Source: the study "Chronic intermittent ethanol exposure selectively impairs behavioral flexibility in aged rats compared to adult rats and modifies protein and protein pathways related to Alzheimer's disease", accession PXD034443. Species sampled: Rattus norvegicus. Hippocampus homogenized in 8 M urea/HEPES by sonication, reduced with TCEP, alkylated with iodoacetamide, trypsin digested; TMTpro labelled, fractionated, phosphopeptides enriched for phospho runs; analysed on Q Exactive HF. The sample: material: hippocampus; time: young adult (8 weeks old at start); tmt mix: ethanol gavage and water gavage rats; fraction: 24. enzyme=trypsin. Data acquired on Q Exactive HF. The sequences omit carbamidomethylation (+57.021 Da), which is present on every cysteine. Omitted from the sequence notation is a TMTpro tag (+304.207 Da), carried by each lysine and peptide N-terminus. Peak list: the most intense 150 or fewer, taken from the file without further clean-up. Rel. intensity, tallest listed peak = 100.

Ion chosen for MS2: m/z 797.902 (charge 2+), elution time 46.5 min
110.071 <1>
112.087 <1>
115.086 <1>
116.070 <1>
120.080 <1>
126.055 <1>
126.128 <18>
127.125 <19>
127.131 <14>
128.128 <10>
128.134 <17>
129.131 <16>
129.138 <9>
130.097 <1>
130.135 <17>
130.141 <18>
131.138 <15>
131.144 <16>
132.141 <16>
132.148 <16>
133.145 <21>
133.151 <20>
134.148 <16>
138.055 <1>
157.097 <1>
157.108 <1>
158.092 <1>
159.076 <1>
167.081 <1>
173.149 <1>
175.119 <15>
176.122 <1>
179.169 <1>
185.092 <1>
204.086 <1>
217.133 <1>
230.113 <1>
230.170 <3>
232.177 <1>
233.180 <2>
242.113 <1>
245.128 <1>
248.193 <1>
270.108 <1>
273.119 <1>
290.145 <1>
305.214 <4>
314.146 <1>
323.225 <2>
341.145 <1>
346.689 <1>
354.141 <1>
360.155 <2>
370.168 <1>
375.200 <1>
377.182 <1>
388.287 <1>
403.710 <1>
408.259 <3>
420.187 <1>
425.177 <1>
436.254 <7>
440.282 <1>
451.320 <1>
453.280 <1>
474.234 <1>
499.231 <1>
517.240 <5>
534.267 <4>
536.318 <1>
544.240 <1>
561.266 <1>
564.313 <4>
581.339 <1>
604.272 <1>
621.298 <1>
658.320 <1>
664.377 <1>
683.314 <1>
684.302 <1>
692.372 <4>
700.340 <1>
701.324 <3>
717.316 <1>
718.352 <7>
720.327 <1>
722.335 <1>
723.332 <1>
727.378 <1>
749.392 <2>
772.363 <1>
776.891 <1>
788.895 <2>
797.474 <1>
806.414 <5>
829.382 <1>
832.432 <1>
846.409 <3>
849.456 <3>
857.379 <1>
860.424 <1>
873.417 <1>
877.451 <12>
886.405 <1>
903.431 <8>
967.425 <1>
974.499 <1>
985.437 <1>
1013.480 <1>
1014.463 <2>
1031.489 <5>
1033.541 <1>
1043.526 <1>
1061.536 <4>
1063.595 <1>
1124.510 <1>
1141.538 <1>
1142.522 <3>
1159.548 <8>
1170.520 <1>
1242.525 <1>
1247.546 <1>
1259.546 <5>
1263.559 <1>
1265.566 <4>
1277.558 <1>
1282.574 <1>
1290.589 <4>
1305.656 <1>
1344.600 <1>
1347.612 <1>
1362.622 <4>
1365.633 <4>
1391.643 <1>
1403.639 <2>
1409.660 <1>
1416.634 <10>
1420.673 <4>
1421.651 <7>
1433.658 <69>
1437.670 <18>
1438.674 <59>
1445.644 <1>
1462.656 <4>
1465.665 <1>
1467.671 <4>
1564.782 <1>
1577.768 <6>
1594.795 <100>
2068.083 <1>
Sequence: MQQGGAPSPFDR (prob. 99%)
Matched intensity: 66%
Bonds covered: 10 of 11
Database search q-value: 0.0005
Organism: Rattus norvegicus
Precursor neutral mass: 1593.789 Da
Annotation: prec = 1594.795, tag reporter = 133.145, tag reporter = 133.151, tag reporter = 127.125, tag reporter = 126.128, tag reporter = 130.141, tag reporter = 130.135, tag reporter = 128.134, tag reporter = 131.144, tag reporter = 129.131, tag reporter = 132.141, tag reporter = 134.148, tag reporter = 132.148, y1 = 175.119, tag reporter = 131.138, tag reporter = 127.131, b6 = 877.451, tag reporter = 128.128, tag reporter = 129.138, y11 = 1159.548, y9 = 903.431, b1 = 436.254, y6 = 718.352, b5 = 806.414, y10 = 1031.489, y4-17 = 517.240, b11 = 1420.673, b2 = 564.313, b8 = 1061.536, y4 = 534.267, whole tag = 305.214, b3 = 692.372, a6 = 849.456, y6-17 = 701.324, a1 = 408.259, y11-17 = 1142.522, y8 = 846.409, y10-17 = 1014.463, prec-18^2 = 788.895, b4 = 749.392, internal PFD = 360.155, y11-18 = 1141.538, internal PSPFD = 544.240, a8 = 1033.541, a2 = 536.318, imm R-17 = 112.087, a3 = 664.377, y1-17 = 158.092, y2-17 = 273.119, b8-18 = 1043.526, y2 = 290.145, y9-17 = 886.405, b6-17 = 860.424, y7-17 = 772.363, y5 = 621.298, y10-18 = 1013.480, b7 = 974.499, y3-17 = 420.187, y1-18 = 157.108, y6-18 = 700.340, imm F = 120.080, y8-17 = 829.382, internal QQG = 314.146, b10 = 1305.656, y5-17 = 604.272, y1 M+1 = 176.122